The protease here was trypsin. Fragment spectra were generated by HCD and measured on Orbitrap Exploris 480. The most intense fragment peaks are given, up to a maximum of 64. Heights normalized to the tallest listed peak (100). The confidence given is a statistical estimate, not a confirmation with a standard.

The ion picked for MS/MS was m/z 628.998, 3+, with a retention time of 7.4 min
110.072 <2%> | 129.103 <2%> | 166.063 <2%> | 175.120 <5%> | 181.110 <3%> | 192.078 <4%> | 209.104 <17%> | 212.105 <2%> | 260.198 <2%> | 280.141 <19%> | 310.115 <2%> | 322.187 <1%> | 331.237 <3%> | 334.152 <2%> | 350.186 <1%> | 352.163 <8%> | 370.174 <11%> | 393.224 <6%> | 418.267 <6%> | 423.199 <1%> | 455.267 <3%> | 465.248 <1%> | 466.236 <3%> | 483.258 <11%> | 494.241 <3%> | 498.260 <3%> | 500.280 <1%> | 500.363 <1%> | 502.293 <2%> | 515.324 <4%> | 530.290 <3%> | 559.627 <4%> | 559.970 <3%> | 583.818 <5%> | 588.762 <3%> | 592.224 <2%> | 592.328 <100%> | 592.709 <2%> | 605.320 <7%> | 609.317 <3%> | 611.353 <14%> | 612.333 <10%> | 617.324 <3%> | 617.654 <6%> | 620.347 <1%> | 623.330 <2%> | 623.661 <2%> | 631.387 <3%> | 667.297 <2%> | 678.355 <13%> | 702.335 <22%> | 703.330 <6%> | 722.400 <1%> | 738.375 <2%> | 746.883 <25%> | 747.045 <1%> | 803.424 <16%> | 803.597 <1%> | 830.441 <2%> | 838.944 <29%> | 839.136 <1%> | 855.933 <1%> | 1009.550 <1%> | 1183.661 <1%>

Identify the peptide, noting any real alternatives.
AHALHGDPAHRIPAHER (prob. 0.99)

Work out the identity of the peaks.
175.120 y1, 609.317 y5, 722.400 y6, 1183.661 y10, 592.328 y10(2+), 678.355 y12(2+), 746.883 y13(2+), 803.424 y14(2+), 838.944 y15(2+), 605.320 y16(3+), 209.104 b2, 280.141 b3, 393.224 b4, 530.290 b5, 702.335 b7, 855.933 b16(2+), 583.818 y10-NH3(2+), 738.375 y13-NH3(2+), 830.441 y15-NH3(2+), 181.110 a2, 502.293 a5, 623.330 precursor-NH3(3+), 310.115 int HGD, 322.187 int HAL, 423.199 int LHGD, 110.072 H immonium, 623.661 precursor-NH3(3+) M+1